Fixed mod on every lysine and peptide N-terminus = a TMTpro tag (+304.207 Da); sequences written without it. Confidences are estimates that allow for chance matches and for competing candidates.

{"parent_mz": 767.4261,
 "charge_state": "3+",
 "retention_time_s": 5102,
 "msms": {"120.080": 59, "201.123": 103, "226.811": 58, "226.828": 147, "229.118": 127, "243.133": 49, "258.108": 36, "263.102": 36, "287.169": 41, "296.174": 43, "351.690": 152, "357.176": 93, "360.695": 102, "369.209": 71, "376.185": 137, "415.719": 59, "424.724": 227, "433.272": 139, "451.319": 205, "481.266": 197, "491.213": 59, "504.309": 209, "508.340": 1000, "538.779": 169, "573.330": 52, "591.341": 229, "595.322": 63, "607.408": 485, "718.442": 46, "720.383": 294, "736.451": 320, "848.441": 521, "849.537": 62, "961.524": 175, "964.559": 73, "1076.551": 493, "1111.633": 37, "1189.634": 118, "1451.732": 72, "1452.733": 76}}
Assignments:
451.319 → y1+
508.340 → y2+
607.408 → y3+
736.451 → y4+
849.537 → y5+
964.559 → y6+
1111.633 → y7+
433.272 → b1+
504.309 → b2+
591.341 → b3+
720.383 → b4+
848.441 → b5+
961.524 → b6+
1076.551 → b7+
1189.634 → b8+
1451.732 → b10+
718.442 → y4-H2O+
573.330 → b3-H2O+
201.123 → internal ID-CO
229.118 → internal ID
243.133 → internal IE
258.108 → internal EQ
263.102 → internal FD
357.176 → internal QID
376.185 → internal DLF
491.213 → internal DLFD
120.080 → imm F
1452.733 → b10+ M+1
Ranking:
1. QASEQIDLFDIEVGK, 99%
Mods: only the fixed ones; Monoisotopic mass: 2299.2557 Da; Precursor mass error: +0.3 ppm; Backbone bonds with an ion: 14 of 14; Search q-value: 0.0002; From protein: Putative arginase (Bd0356, Q6MQV0); Protein positions: 58-72

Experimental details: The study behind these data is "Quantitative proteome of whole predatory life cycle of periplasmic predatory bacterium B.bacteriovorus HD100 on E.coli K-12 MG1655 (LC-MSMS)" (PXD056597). Origin (species): Bdellovibrio bacteriovorus HD100. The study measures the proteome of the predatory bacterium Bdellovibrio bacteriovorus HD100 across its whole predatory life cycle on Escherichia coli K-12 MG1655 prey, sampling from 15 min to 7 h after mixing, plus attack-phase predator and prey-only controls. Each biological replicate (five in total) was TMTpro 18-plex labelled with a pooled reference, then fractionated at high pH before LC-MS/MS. Sample details: strain: HD100 and K-12 MG1655; material: cell pellet; genotype: wild type; medium: Ca/HEPES buffer. The peptides result from digestion with trypsin. Instrument of acquisition: Orbitrap Fusion Lumos.